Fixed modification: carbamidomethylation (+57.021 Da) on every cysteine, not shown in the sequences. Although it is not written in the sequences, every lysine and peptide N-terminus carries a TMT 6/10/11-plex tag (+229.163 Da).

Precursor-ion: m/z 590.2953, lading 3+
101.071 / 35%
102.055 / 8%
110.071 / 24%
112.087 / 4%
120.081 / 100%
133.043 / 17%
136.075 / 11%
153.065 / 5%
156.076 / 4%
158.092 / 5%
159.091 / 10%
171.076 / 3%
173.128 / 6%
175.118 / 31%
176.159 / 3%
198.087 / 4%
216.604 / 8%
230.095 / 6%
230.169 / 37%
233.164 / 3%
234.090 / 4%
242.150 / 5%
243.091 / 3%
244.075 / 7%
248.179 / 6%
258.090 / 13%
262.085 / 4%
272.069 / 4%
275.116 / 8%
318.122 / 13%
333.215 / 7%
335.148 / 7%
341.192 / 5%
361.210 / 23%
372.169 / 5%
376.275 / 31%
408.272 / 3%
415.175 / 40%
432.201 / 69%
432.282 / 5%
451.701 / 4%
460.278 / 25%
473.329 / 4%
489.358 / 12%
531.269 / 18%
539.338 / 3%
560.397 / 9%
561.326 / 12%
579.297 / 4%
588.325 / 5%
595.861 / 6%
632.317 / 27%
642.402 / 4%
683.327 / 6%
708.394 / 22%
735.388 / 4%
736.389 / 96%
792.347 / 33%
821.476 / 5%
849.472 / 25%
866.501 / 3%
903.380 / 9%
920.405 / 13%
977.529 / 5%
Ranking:
  MVEFLQCTVPCR - secure
Modified residues: only the fixed ones
Molecular formula: C73[13C]4H126N19[15N]O21S3
Mass error: -1.8 ppm
Bond coverage: 10 of 11
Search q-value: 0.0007
Protein's organism: Homo sapiens
Annotation:
175.118  y1
335.148  y2
432.201  y3
216.604  y3++
531.269  y4
632.317  y5
792.347  y6
920.405  y7
361.210  b1
460.278  b2
736.389  b4
849.472  b5
977.529  b6
158.092  y1-NH3
318.122  y2-NH3
415.175  y3-NH3
903.380  y7-NH3
451.701  y7-H2O++
333.215  a1
432.282  a2
561.326  a3
708.394  a4
821.476  a5
230.095  internal PC-CO
234.090  internal CT-CO
242.150  internal LQ
244.075  internal CT-H2O
258.090  internal PC
262.085  internal CT
101.071  imm Q
102.055  imm E
112.087  imm R-NH3
120.081  imm F
133.043  imm C(cam)
230.169  intact tag

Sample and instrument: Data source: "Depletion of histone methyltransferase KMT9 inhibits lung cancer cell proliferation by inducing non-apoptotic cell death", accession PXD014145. Material from Homo sapiens was analysed. The sample: strain: A549; material: cells; time: 3 days after transfection; medium: DMEM with 10% fetal calf serum; mixed conditions: siControl and siKMT9alpha knock-down, 4 replicates each. The digesting enzyme was trypsin. Fragment spectra were generated by HCD and measured on Q Exactive.